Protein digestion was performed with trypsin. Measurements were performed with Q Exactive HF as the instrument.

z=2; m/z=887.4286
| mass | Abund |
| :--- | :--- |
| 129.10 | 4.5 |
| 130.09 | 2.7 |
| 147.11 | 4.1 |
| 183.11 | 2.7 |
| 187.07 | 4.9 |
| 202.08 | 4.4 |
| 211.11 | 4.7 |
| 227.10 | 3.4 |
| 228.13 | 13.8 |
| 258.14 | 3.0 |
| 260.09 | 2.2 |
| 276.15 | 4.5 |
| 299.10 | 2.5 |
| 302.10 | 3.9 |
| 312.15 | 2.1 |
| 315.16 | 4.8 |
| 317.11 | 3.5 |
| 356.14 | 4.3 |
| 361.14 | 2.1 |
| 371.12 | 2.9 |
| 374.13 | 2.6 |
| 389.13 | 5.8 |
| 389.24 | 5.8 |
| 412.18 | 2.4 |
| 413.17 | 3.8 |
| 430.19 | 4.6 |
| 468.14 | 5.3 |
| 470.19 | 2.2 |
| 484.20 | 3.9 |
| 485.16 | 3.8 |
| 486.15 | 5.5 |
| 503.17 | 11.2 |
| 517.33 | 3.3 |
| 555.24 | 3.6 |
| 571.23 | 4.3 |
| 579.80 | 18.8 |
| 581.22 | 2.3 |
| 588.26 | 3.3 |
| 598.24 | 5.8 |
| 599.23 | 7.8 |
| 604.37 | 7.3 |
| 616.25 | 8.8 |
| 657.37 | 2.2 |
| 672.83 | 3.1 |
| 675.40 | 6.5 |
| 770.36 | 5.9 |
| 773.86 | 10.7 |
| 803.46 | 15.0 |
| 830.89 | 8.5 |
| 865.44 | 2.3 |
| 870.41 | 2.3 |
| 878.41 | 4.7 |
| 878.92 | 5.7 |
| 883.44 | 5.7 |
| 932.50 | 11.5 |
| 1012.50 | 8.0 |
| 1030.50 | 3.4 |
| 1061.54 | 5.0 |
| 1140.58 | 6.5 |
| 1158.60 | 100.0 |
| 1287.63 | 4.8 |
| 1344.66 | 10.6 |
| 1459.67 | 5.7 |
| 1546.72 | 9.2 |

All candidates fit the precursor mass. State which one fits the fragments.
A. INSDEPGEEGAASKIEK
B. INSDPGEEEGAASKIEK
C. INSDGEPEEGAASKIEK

Answer: C
b and y ions that find a matching peak: 18 for A, 18 for B and 22 for C.

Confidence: high
Annotated peaks: 129.10 is y1-H2O; 130.09 is y1-NH3; 147.11 is y1; 187.07 is GE internal; 202.08 is NS internal; 211.11 is b2-NH3; 227.10 is EP internal; 228.13 is b2; 258.14 is y2-H2O; 260.09 is SDG internal; 276.15 is y2; 299.10 is NSD-H2O internal; 302.10 is DGE internal; 315.16 is b3; 317.11 is NSD internal; 356.14 is EPE internal; 374.13 is NSDG internal; 389.13 is SDGE internal; 389.24 is y3; 412.18 is b4-H2O; 413.17 is b4-NH3; 430.19 is b4; 470.19 is b5-NH3; 484.20 is PEEGA internal; 517.33 is y4; 555.24 is PEEGAA internal; 579.80 is y11++; 588.26 is a6; 598.24 is b6-H2O; 599.23 is b6-NH3; 604.37 is y5; 616.25 is b6; 672.83 is y13++; 675.40 is y6; 773.86 is y15++; 803.46 is y8; 830.89 is y16++; 878.41 is precursor-H2O++; 878.92 is precursor-NH3++; 932.50 is y9; 1061.54 is y10; 1140.58 is y11-H2O; 1158.60 is y11; 1287.63 is y12; 1344.66 is y13; 1459.67 is y14; 1546.72 is y15